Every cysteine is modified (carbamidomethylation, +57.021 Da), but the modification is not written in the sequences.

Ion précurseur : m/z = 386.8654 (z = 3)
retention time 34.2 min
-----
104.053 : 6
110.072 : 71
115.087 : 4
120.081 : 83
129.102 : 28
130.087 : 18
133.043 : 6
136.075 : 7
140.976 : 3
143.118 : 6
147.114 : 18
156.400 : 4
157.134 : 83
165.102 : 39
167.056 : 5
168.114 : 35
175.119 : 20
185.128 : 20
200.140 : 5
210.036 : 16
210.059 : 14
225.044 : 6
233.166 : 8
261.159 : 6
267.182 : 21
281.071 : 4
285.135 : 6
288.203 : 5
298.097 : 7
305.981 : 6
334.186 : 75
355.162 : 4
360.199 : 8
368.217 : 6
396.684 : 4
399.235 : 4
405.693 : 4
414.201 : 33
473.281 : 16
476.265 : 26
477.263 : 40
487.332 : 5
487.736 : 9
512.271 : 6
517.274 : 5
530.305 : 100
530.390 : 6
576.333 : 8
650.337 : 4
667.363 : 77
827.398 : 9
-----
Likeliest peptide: ALFCHGINAR 99%
Elemental formula: C50H79N17O13S
Calculated mass: 1157.5764 Da
Precursor error: -1.7 ppm
Share of listed intensity explained: 63%
Bonds covered: 7 of 9
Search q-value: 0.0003
Source protein: Anaerobic dehydrogenase (CD630_21790, Q185W8)
Position in protein: 426-435
Measured neutral mass: 1157.574 Da
Identified fragments: {"imm(H)": 110.072, "imm(F)": 120.081, "imm(C(cam))": 133.043, "a2": 157.134, "y1": 175.119, "b2": 185.128, "int. LF-CO": 233.166, "int. LF": 261.159, "int. CH": 298.097, "y6++": 334.186, "y3": 360.199, "y7++": 414.201, "y4": 473.281, "y8++": 487.736, "y5": 530.305, "y6-NH3": 650.337, "y6": 667.363, "y7": 827.398}

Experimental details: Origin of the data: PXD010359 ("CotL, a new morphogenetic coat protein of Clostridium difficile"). Species: Clostridioides difficile 630. Sample conditions: strain: 630; material: spores; extract: total spore proteins, urea 8 M. For digestion, trypsin was used. Instrument: Q Exactive HF (fragmentation by HCD).